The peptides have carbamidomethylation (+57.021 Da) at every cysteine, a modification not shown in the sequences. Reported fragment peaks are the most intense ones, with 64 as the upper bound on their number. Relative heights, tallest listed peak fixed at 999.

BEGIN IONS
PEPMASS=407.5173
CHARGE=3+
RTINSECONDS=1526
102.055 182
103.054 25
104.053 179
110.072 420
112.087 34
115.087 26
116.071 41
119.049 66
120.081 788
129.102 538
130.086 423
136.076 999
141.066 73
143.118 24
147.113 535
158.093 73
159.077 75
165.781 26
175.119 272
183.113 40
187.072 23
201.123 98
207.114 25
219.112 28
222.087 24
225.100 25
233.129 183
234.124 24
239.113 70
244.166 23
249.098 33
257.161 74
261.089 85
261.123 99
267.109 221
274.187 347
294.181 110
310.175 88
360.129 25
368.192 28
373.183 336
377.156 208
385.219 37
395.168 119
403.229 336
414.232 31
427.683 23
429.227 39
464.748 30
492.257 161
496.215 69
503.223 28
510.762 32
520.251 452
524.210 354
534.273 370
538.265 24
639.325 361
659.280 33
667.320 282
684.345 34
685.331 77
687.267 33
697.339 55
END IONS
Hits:
  HEQEYMEVR (99%)
Modifications: none | Calculated monoisotopic mass: 1219.5292 Da | Error: +0.7 ppm | From protein: Transmembrane emp24 domain-containing protein 2 (TMED2, Q15363) | Residues: 146-154
Matched peaks:
| m/z | ion |
|---|---|
| 102.055 | Imm-E |
| 104.053 | Imm-M |
| 110.072 | Imm-H |
| 112.087 | Imm-R-NH3 |
| 136.076 | Imm-Y |
| 158.093 | y(1)-NH3 |
| 175.119 | y(1) |
| 239.113 | a(2) |
| 249.098 | b(2)-H2O |
| 257.161 | y(2)-NH3 |
| 261.089 | int ME |
| 267.109 | b(2) |
| 274.187 | y(2) |
| 377.156 | b(3)-H2O |
| 385.219 | y(3)-H2O |
| 395.168 | b(3) |
| 403.229 | y(3) |
| 496.215 | a(4) |
| 524.210 | b(4) |
| 534.273 | y(4) |
| 659.280 | a(5) |
| 687.267 | b(5) |
| 697.339 | y(5) |

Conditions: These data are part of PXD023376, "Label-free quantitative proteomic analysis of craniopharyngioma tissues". Sample source (organism): Homo sapiens. The sample: material: tumor tissue; clinical group: papillary craniopharyngioma. The peptides result from digestion with trypsin. These are HCD spectra acquired on Q Exactive Plus.